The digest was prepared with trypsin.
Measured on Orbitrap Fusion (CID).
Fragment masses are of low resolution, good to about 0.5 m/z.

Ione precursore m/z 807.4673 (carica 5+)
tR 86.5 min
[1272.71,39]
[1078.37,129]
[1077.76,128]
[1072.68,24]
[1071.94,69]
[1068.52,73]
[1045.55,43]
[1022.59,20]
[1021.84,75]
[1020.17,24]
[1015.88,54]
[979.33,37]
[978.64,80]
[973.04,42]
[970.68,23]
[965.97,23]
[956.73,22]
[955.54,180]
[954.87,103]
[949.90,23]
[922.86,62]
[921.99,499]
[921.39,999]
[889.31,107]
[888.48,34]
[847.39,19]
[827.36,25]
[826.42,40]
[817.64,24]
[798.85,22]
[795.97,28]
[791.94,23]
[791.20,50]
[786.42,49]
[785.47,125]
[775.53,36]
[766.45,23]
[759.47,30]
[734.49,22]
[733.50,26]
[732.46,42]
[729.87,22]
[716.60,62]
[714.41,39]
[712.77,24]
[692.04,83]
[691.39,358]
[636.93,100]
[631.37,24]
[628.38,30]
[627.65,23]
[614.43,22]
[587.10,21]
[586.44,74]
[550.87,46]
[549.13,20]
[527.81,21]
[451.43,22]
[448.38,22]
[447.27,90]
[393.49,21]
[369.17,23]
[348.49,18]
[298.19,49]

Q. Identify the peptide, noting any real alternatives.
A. [TMTpro]-AAPSTAPAEATPPK[TMTpro]PGEAEAPPK[TMTpro]HPGVLK[TMTpro] - almost certain

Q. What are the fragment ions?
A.
* 447.27 = b2+
* 448.38 = b2+ 13C
* 451.43 = y1+
* 631.37 = b4+
* 636.93 = b11++
* 714.41 = b5-H2O+
* 732.46 = b5+
* 733.50 = b5+ 13C
* 785.47 = b6-H2O+
* 786.42 = b6-H2O+ 13C
* 817.64 = y5+
* 889.31 = y17+++
* 921.39 = y18+++
* 954.87 = y19+++ or y6+
* 1077.76 = y23+++
* 1272.71 = b11+

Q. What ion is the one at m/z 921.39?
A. At m/z 921.39 the ion is y18+++, which denotes the last 18 residues (PPKPGEAEAPPKHPGVLK), charge 3+.

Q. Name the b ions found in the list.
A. b2, b4, b5 and b11.

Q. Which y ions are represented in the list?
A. y1, y5, y17, y18 and y23.